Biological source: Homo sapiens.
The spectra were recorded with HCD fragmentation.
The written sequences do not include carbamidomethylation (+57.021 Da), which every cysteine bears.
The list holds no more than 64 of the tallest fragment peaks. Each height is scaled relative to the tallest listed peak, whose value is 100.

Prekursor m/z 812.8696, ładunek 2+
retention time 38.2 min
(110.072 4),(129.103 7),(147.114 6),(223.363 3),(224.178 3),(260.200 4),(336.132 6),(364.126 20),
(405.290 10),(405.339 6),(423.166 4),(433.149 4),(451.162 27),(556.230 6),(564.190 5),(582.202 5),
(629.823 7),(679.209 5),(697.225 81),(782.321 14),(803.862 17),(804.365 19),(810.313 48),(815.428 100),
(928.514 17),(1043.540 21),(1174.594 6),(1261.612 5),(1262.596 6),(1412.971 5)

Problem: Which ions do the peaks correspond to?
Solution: y1 +K = 147.114 | y2 +L = 260.200 | y7 = 815.428 | y8 +I = 928.514 | y9 +D = 1043.540 | y10 +M = 1174.594 | y11 +S = 1261.612 | b3 +[Gln->pyro-Glu]-QDH = 364.126 | b4 +S = 451.162 | b5 +M = 582.202 | b6 +D = 697.225 | b7 +I = 810.313 | y1-H2O = 129.103 | b4-H2O = 433.149 | b5-H2O = 564.190 | b6-H2O = 679.209 | a3 = 336.132 | a4 = 423.166 | a7 = 782.321 | prec-H2O++ = 803.862 | prec-NH3++ = 804.365 | imm. H = 110.072

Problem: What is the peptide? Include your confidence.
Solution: [Gln->pyro-Glu]-QDHSMDIPSQDQLK
P(correct): 99%

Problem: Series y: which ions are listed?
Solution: y1, y2, y7, y8, y9, y10 and y11.

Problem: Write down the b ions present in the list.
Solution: b3, b4, b5, b6 and b7.

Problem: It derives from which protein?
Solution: Protein Mdm4 (MDM4, O15151), residues 124 to 137.

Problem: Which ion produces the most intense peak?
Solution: The identity of the m/z 815.428 peak is y7: the last 7 residues (PSQDQLK), charge 1+.